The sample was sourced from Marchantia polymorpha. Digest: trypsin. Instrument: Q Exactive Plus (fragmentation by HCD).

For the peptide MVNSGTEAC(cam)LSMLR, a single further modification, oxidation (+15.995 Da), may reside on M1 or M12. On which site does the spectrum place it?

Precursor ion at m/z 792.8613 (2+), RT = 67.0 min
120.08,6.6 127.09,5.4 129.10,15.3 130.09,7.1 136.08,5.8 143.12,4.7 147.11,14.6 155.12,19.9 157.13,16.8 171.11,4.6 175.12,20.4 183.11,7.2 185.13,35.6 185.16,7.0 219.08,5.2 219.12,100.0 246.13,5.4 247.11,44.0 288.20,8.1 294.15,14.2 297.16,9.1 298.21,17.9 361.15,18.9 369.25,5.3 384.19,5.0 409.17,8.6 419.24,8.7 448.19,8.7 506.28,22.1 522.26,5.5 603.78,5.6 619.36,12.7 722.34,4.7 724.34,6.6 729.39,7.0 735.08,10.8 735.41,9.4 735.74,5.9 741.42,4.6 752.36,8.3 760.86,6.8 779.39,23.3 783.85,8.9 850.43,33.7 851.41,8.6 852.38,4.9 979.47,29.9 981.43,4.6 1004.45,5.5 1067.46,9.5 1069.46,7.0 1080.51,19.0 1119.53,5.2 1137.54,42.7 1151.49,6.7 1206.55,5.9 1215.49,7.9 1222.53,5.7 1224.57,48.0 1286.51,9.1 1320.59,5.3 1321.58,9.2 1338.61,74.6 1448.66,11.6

Evidence: b2 at 247.11, y11 at 1224.57 and y12 at 1338.61. Fits M1. Does not fit M12. M1 is the site: M(ox)VNSGTEAC(cam)LSMLR.

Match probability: 0.99
Fragment annotation: y1 (175.12), b2-64 (183.11), SM internal (219.08), a2 (219.12), b2 (247.11), y2 (288.20), b3-64 (297.16), b3 (361.15), b4-64 (384.19), y3 (419.24), b4 (448.19), y4 (506.28), y11-18^2 (603.78), y5 (619.36), parent-64^2 (760.86), y6 (779.39), parent-18^2 (783.85), y7 (850.43), y8 (979.47), y9 (1080.51), y10-18 (1119.53), y10 (1137.54), y11-18 (1206.55), y11 (1224.57), y12-18 (1320.59), y12-17 (1321.58), y12 (1338.61)